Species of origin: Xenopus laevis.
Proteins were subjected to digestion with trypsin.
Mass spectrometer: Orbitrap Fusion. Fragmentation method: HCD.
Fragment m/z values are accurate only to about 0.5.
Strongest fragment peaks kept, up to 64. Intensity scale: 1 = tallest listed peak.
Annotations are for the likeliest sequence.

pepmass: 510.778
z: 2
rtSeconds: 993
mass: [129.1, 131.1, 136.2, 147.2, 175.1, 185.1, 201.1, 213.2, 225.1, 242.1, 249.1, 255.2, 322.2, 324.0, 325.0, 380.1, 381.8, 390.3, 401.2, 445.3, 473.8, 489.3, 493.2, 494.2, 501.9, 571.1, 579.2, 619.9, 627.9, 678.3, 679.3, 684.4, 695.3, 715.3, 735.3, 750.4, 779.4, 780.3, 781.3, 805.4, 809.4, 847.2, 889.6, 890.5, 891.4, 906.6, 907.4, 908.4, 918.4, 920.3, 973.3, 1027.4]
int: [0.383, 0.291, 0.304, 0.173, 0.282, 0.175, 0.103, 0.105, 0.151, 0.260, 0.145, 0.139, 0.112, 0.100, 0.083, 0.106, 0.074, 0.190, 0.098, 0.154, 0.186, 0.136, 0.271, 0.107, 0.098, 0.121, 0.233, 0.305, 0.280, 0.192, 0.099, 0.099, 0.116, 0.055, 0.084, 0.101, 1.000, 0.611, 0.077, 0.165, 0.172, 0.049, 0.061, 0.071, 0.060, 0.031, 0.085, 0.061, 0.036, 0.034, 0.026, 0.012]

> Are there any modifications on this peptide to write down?
Negative.

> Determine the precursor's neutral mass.
Computed: 1019.541 Da. Method: (m/z − 1.00728) × 2.

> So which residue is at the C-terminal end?
R = arginine.

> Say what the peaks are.
y1 +R = 175.1, y2 +F = 322.2, y4 +QE = 579.2, y5 +V = 678.3, y6 +T = 779.4, y6^2 = 390.3, y7 +Q = 907.4, b2 +IQ = 242.1, y7-H2O = 889.6, y7-NH3 = 890.5, y7-H2O^2 = 445.3, b2-NH3 = 225.1, precursor-H2O^2 = 501.9, y5+i = 679.3, y6+i = 780.3, y7+i = 908.4

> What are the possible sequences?
IQTVQEFR
Probability correct: 0.99

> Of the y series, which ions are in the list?
y1, y2, y4, y5, y6 and y7.

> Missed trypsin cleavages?
It has none.